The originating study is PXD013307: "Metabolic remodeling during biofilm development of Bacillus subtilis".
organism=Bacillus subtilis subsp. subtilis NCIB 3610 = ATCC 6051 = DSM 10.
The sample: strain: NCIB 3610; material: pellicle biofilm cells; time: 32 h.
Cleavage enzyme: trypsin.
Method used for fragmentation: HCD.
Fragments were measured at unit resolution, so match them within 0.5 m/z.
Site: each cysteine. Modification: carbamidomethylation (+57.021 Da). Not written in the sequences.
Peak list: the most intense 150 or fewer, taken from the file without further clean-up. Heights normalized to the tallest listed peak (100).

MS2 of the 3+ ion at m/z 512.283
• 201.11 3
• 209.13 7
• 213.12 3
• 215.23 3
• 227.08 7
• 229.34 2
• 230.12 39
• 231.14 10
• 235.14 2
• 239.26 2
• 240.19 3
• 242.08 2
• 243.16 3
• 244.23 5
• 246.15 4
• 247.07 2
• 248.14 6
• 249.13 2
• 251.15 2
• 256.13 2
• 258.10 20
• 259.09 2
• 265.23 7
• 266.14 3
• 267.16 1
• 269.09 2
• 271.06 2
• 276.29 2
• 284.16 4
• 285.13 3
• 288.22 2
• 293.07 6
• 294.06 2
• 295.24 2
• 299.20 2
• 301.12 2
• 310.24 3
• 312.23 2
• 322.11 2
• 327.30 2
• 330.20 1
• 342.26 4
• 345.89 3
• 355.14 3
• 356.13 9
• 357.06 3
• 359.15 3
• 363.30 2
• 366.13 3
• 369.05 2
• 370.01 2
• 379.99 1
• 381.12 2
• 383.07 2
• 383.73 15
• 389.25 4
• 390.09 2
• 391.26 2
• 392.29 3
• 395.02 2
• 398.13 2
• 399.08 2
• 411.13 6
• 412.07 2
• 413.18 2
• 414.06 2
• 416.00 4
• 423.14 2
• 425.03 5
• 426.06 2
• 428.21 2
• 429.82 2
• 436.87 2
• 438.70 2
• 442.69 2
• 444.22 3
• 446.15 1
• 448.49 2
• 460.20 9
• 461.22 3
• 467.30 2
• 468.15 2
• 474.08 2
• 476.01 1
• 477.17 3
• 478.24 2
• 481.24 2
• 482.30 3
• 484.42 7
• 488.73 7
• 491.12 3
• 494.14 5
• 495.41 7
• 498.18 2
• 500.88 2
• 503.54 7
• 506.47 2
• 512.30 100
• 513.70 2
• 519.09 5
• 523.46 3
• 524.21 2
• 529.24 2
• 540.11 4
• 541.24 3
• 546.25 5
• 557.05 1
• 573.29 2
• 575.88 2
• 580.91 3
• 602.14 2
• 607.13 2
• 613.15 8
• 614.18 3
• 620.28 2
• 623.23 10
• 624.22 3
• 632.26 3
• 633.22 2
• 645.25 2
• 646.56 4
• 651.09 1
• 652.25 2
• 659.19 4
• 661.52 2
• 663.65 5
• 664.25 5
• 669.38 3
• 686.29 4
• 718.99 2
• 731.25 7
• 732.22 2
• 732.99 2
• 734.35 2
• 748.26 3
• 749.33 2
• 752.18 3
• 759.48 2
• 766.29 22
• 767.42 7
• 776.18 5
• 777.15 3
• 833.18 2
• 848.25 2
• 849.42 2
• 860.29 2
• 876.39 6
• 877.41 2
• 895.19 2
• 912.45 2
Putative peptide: AHIRPDSVIGNEVK, very high
Mods: none; Calculated monoisotopic mass: 1533.8263 Da; Backbone bonds with an ion: 6 of 13; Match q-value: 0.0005; Protein match: Bifunctional protein GlmU (glmU, P14192); Position in protein: 330-343; Species: Bacillus subtilis; Precursor neutral mass: 1533.827 Da; Specificity: one end was not made by the enzyme; Order taken from the database: A1-H2, R4-S7, G10-E12, V13-K14
Ions assigned:
246.15,y2
546.25,y5
659.19,y6
664.25,y12^2+
209.13,b2
322.11,b3
389.25,b7^2+
876.39,b8
495.41,b9^2+
460.20,b4-18
877.41,b8 iso1